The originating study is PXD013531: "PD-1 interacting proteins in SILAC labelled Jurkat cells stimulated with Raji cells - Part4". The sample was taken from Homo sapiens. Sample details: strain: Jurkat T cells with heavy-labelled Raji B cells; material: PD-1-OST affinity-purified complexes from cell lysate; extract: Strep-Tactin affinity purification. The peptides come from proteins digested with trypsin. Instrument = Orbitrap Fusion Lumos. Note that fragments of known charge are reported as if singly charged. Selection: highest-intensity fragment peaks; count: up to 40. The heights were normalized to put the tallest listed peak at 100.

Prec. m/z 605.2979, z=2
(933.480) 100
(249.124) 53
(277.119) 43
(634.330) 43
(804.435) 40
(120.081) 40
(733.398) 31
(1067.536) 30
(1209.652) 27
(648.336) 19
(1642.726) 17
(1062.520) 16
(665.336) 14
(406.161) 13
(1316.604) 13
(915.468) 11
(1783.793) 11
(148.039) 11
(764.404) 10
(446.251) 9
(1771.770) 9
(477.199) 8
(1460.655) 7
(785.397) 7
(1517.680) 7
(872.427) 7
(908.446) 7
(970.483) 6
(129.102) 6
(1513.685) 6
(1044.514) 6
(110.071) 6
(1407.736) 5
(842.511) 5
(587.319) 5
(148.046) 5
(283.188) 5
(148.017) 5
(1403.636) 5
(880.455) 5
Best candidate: FEEAVTSYQK(+8)
Confidence: very strong
Theoretical neutral mass: 1208.5805 Da; Explained intensity: 62%; Bond coverage: 7 of 9; Protein match: Small glutamine-rich tetratricopeptide repeat-containing protein beta (SGTB, Q96EQ0); Organism: Homo sapiens; Observed mass: 1208.581 Da; Residues the ladder does not order: T6-S7, Q9-K10
Assigned peaks: 283.19: y2, 446.25: y3, 634.33: y5, 733.40: y6, 804.44: y7, 933.48: y8, 1062.52: y9, 277.12: b2, 406.16: b3, 477.20: b4, 915.47: y8-H2O, 1044.51: y9-H2O, 249.12: a2, 120.08: immonium F